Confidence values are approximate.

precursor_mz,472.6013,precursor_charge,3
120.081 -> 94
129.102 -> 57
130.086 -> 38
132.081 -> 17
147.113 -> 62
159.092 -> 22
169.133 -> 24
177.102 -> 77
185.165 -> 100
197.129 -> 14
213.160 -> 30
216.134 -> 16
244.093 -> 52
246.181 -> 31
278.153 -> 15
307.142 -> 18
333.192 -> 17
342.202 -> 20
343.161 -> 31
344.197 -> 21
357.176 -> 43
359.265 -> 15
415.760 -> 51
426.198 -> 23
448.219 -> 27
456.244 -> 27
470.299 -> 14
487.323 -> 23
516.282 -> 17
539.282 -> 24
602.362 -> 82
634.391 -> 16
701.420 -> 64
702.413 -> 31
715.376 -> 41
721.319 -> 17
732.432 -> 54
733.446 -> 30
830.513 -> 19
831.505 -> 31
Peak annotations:
147.113  y1 +K
246.181  y2 +V
359.265  y3 +L
487.323  y4 +Q
701.420  y6 +VD
333.192  b2 +(cam)-FK
448.219  b3 +D
715.376  b6 +PGL
129.102  y1-H2O
130.086  y1-NH3
470.299  y4-NH3
177.102  a1
185.165  internal LV-CO
213.160  internal LV
244.093  internal DQ
343.161  internal VDQ
357.176  internal DQL
456.244  internal LVDQ
120.081  imm F
Shortlist:
1. (cam)-FKDPGLVDQLVK: 55%
2. FK(cam)DPGLVDQLVK: 15%

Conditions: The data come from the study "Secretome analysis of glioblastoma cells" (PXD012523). The sample is from Homo sapiens. Experimental condition: strain: LN308 glioblastoma cell line; material: conditioned medium (secretome); medium: serum-free DMEM; extract: ethanol-precipitated proteins, tryptic digest. Digestion protease: trypsin. The mass spectrometer used was Q Exactive, with HCD as the fragmentation method.